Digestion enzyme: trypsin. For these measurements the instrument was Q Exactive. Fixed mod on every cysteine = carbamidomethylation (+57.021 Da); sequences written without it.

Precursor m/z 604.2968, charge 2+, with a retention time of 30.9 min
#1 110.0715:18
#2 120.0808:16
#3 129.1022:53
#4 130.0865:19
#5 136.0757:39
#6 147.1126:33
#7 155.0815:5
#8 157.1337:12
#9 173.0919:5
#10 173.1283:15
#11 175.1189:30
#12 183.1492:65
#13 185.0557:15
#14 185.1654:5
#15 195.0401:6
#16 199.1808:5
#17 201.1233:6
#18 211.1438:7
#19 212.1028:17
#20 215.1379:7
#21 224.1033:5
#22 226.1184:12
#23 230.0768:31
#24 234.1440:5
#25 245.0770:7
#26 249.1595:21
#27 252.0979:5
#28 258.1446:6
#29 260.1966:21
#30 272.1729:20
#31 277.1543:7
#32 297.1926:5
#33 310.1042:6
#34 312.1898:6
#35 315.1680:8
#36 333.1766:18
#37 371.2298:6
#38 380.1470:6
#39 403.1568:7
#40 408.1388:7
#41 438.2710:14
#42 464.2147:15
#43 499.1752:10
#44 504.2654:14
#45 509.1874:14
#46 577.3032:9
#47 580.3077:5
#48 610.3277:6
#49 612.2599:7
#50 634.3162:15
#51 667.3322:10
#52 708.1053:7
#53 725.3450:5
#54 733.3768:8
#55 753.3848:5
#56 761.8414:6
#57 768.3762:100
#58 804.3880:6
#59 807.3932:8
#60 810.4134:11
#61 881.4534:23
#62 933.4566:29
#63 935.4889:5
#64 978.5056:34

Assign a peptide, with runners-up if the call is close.
DNPITYDELK
Estimated confidence: 99%

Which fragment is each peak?
129.1022: y(1)-H2O, 130.0865: y(1)-NH3, 136.0757: imm(Y), 147.1126: y(1), 230.0768: b(2), 260.1966: y(2), 310.1042: b(3)-NH3, 312.1898: int. PIT, 371.2298: y(3)-H2O, 380.1470: int. TYD, 408.1388: int. YDE, 504.2654: y(4), 509.1874: int. TYDE, 667.3322: y(5), 768.3762: y(6), 881.4534: y(7), 978.5056: y(8)